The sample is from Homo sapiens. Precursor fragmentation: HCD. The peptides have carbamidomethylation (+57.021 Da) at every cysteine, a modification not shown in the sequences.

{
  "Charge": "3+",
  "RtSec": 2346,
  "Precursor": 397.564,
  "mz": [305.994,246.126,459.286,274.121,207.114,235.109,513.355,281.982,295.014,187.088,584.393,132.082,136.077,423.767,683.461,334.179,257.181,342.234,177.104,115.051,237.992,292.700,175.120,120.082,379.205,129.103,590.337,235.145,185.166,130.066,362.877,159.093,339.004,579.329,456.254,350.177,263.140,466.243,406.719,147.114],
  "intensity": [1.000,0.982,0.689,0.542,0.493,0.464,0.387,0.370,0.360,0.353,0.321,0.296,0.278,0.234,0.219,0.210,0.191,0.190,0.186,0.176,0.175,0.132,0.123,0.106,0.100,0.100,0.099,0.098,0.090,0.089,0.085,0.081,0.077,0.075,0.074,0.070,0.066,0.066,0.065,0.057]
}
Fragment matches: [(175.120, "y1 +R"), (513.355, "y4 +PLK"), (257.181, "y4^2"), (584.393, "y5 +A"), (292.700, "y5^2"), (683.461, "y6 +V"), (342.234, "y6^2"), (423.767, "y7^2 +Y"), (459.286, "y8^2 +A"), (274.121, "b2 +SW"), (246.126, "a2"), (207.114, "internal-AY-CO"), (235.109, "internal-AY"), (235.145, "internal-YV-CO"), (263.140, "internal-YV"), (334.179, "internal-AYV"), (136.077, "immonium Y"), (159.093, "immonium W")]
Proposed sequence: SWAYVAPLKR
Estimated probability: 99%
Formula: C57H87N15O13
Theoretical neutral mass: 1189.6608 Da
Explained intensity: 58%
Protein: Kelch-like protein 22 (KLHL22, Q53GT1)
Residues: 425-434
Observed mass: 1189.670 Da
Residues whose order the peaks leave open: S1-W2, P7-K9